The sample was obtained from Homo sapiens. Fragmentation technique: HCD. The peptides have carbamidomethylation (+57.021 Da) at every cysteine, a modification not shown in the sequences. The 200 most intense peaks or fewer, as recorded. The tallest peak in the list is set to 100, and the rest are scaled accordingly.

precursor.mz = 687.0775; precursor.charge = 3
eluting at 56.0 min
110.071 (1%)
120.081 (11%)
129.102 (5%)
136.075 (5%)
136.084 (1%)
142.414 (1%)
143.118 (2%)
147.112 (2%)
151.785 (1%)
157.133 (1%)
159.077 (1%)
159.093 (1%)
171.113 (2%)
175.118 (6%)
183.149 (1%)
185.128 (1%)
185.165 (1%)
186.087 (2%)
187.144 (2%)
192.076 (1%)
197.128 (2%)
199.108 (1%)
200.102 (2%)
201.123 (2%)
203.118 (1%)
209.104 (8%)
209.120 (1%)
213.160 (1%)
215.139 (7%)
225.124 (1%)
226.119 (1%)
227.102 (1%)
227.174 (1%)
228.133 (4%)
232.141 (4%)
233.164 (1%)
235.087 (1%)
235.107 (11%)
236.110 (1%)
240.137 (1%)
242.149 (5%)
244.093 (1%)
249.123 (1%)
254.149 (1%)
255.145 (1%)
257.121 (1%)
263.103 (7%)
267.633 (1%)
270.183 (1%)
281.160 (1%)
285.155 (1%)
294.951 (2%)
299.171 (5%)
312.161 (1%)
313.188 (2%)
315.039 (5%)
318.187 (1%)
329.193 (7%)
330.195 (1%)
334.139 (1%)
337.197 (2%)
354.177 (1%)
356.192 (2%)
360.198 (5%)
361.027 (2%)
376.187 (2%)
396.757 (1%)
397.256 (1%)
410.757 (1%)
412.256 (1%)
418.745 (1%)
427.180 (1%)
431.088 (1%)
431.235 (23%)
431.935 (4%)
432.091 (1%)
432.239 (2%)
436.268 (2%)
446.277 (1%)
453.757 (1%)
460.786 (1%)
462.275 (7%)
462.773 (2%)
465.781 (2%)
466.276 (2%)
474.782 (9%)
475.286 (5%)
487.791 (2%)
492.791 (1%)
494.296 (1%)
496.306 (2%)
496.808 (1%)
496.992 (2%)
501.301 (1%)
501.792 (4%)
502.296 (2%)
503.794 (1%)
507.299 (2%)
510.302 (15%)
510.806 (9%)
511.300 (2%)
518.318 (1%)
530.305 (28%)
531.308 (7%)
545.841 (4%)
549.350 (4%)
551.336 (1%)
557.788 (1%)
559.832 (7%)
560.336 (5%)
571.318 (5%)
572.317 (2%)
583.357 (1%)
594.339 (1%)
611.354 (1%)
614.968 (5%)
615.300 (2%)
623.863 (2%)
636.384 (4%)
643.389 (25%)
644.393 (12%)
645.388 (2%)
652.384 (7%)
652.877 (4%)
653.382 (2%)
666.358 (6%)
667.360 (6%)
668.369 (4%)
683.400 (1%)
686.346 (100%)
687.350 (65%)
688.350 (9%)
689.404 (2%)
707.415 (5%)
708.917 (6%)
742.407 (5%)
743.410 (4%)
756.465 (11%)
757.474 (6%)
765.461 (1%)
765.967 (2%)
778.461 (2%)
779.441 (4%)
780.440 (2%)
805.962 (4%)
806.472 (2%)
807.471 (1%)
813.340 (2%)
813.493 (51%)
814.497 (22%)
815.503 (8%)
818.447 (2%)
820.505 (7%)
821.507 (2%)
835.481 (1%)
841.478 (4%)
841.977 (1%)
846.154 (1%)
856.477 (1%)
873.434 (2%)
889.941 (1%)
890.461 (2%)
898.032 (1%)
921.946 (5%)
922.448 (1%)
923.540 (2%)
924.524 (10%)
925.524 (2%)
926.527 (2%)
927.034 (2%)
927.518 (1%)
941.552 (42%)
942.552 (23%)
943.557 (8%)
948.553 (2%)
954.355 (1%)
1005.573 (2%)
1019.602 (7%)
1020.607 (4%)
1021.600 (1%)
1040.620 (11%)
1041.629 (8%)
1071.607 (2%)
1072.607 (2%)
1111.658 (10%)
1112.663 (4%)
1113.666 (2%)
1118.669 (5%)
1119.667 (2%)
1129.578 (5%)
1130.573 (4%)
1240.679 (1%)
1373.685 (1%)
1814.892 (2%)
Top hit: AHKVLSALQAVQGLLVAQGR [confident]
Chemical formula: C91H159N29O25
Theoretical neutral mass: 2058.2062 Da
Cleavages seen: 18 of 19
Protein: Angiotensinogen (AGT, P01019)
Protein positions: 168-187
Residues the ladder does not order: A1-H2
Ions assigned: y(1) at 175.12, y(2) at 232.14, y(3) at 360.20, y(4) at 431.24, y(5) at 530.31, y(6) at 643.39, y(7) at 756.47, y(8) at 813.49, y(9) at 941.55, y(10) at 1040.62, y(11) at 1111.66, b(2) at 209.10, b(3) at 337.20, b(4) at 436.27, b(5) at 549.35, b(6) at 636.38, b(7) at 707.42, b(8) at 820.51, b(8)++ at 410.76, b(9) at 948.55, b(9)++ at 474.78, b(10) at 1019.60, b(10)++ at 510.30, b(11) at 1118.67, b(11)++ at 559.83, b(12)++ at 623.86, b(13)++ at 652.38, b(14)++ at 708.92, b(15)++ at 765.46, y(9)-NH3 at 924.52, b(7)-H2O at 689.40, b(9)-H2O++ at 465.78, b(9)-NH3++ at 466.28, b(10)-H2O++ at 501.30, b(10)-NH3++ at 501.79, internal AV-CO at 143.12, internal AL-CO at 157.13, internal SA at 159.08, internal AV at 171.11, internal AL at 185.13, internal VL-CO at 185.17, internal QG at 186.09, internal QA at 200.10, internal LS at 201.12, internal VL at 213.16, internal LL at 227.17, internal VQ at 228.13, internal LQ at 242.15, internal VQG at 285.16, internal QAV at 299.17, internal ALQ at 313.19, internal AVQG at 356.19, internal LQAV at 412.26, imm. H at 110.07, y(4) 13C at 432.24, b(9)++ 13C at 475.29, b(10)-NH3++ 13C at 502.30, b(10)++ 13C at 510.81, y(5) 13C at 531.31, b(11)++ 13C at 560.34, y(6) 13C at 644.39, y(7) 13C at 757.47, b(15)++ 13C at 765.97, y(8) 13C at 814.50, y(8) 13C2 at 815.50, b(8) 13C at 821.51, y(9)-NH3 13C at 925.52, y(9)-NH3 13C2 at 926.53, y(9) 13C at 942.55, y(9) 13C2 at 943.56, b(10) 13C at 1020.61, y(10) 13C at 1041.63, y(11) 13C at 1112.66, y(11) 13C2 at 1113.67, b(11) 13C at 1119.67